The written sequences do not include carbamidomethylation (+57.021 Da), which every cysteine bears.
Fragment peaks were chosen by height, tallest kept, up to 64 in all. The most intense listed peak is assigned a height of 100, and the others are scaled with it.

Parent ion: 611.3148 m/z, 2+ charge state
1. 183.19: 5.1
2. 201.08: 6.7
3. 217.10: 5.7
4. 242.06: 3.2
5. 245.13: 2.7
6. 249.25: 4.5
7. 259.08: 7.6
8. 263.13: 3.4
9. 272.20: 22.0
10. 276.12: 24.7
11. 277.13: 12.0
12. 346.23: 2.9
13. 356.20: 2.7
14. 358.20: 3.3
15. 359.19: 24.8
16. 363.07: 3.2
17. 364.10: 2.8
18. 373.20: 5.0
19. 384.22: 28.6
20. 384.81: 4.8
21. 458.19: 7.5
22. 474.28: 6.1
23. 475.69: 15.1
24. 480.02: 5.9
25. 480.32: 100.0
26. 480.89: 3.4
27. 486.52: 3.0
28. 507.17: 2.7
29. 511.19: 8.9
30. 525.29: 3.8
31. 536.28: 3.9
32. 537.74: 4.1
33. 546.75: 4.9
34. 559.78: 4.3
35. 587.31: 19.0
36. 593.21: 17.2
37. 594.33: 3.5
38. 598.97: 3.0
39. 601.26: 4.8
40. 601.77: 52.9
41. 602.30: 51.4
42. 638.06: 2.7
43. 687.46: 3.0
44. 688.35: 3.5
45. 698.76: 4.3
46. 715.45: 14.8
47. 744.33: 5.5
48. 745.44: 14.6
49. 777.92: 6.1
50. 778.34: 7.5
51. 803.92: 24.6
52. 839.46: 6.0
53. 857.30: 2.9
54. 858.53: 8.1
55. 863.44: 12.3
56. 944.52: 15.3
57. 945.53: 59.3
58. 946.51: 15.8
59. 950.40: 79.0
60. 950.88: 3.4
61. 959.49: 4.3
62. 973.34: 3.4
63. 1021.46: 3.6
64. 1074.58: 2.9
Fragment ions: 272.20 -> y2 +PR, 359.19 -> y3 +S, 474.28 -> y4 +D, 587.31 -> y5 +L, 715.45 -> y6 +K, 358.20 -> y6²⁺, 959.49 -> y8 +PF, 480.32 -> y8²⁺, 1074.58 -> y9 +D, 537.74 -> y9²⁺, 263.13 -> b2 +FD, 507.17 -> b4 +PF, 863.44 -> b7 +KLD, 950.40 -> b8 +S, 475.69 -> b8²⁺, 245.13 -> b2-H2O, 602.30 -> p-H2O²⁺
Ranked matches:
#1 FDPFKLDSPR, very high
Theoretical neutral mass: 1220.6190 Da | Precursor error: -3.2 ppm | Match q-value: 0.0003 | Source protein: Uncharacterized protein (AB1Y20_023029, A0AB34JCP4) | Residues: 152-161 | Neutral mass: 1220.615 Da | Stretches of unproven order: P3-F4, P9-R10

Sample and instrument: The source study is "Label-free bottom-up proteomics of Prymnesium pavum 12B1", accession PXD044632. The sample is from Prymnesium parvum. The digesting enzyme was trypsin. The fragmentation method was CID, and the measurements were made on Orbitrap Fusion. MS2 resolution: low (0.5 m/z tolerance).